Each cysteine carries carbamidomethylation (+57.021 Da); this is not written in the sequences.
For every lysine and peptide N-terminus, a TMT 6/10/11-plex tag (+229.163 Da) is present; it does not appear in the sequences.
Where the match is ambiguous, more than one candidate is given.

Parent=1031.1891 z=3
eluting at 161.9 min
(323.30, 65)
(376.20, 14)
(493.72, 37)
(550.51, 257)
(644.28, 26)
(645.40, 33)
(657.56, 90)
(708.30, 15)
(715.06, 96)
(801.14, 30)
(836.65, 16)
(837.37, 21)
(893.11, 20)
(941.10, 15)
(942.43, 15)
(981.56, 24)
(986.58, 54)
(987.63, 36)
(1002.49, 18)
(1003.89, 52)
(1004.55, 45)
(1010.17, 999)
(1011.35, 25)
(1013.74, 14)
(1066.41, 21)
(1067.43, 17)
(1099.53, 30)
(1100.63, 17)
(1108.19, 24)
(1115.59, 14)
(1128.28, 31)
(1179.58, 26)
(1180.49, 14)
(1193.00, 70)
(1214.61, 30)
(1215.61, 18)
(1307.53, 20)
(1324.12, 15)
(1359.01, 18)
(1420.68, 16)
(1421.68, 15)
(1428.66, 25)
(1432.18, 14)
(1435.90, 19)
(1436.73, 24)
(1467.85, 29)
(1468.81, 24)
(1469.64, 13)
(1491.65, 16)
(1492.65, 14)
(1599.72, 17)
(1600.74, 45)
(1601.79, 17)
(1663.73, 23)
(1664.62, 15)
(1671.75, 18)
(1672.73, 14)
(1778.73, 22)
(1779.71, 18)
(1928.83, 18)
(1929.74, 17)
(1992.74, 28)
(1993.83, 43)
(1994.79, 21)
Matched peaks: y3 (645.40), y3^2 (323.30), y6 (986.58), y6^2 (493.72), y7 (1099.53), y7^2 (550.51), y8 (1214.61), y9^2 (657.56), y10 (1428.66), y10^2 (715.06), y12 (1600.74), y12^2 (801.14), y13 (1671.75), y14^2 (893.11), y18^2 (1128.28), y19^2 (1193.00), b5 (837.37), b7 (1066.41), b8 (1179.58), b9 (1307.53), b11 (1491.65), b13 (1663.73), b14 (1778.73), b16 (1992.74), y16-H2O^2 (1004.55), y6 iso1 (987.63), b7 iso1 (1067.43), y7 iso1 (1100.63), b8 iso1 (1180.49), y8 iso1 (1215.61), b11 iso1 (1492.65), y12 iso1 (1601.79), b13 iso1 (1664.62), y13 iso1 (1672.73), b14 iso1 (1779.71)
Best candidate: SEM[+15.9949]DETQIQLAGDDVDLPEDLRK (0.99)
Mods: oxidation on M3
Calculated mass: 3090.5433 Da
Mass error: +0.7 ppm
Intensity explained: 46%
Cleavages seen: 13 of 22
From protein: Complexin-4 (Cplx4, Q80WM3)
Location: 86-108
Residues whose order the peaks leave open: S1-D4, T6-Q7, G12-D13, P18-D20, L21-K23

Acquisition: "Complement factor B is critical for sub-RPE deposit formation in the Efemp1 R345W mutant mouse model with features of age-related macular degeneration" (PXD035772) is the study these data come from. Source species: Mus musculus. Proteolysis: trypsin. The instrument in this experiment was Orbitrap Fusion Lumos; ions were fragmented by CID. MS2 resolution: low (0.5 m/z tolerance).